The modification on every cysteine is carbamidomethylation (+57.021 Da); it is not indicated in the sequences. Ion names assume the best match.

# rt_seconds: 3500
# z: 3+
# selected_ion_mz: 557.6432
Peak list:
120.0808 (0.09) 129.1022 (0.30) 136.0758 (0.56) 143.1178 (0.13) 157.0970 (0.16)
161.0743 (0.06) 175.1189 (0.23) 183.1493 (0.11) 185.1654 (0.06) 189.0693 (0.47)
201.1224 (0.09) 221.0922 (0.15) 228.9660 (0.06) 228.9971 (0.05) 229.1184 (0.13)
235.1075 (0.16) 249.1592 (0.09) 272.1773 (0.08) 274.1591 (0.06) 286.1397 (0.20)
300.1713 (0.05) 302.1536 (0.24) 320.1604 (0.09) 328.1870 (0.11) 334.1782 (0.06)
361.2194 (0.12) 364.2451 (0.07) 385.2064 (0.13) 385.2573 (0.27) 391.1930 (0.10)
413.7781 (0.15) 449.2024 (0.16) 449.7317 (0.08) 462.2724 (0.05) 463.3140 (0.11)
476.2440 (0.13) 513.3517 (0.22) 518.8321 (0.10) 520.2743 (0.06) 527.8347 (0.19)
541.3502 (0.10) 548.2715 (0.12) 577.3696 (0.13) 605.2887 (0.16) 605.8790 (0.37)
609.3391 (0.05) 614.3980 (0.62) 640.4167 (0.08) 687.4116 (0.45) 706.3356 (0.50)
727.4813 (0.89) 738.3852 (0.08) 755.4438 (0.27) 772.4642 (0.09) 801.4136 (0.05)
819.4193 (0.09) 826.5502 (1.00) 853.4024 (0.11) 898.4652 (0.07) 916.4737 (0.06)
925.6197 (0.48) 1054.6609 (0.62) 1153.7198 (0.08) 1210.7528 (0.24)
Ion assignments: y1 (175.12), y3 (361.22), y8-H2O²⁺ (449.73), y4 (476.24), a4 (513.35), b4 (541.35), y5 (605.29), b5 (640.42), y6 (706.34), b6 (755.44), y7-H2O (801.41), y7 (819.42), y8-H2O (898.47), y8 (916.47)
Top hit: KWILVDPLTEDSVR
P(correct): 0.99
Also possible: -
PTMs: none
Chemical formula: C76H123N19O23
Monoisotopic mass: 1669.9039 Da
Explained intensity: 17%
Cleavages seen: 9 of 13
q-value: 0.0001
Observed mass: 1669.908 Da
Order taken from the database: K1-L4, S12-V13

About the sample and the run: Recorded for this sample: organism: Metallosphaera javensis; material: whole cells; treatment: none (host monoculture). Enzyme used for proteolysis: trypsin. Instrument = Orbitrap Exploris 480; fragmentation = HCD.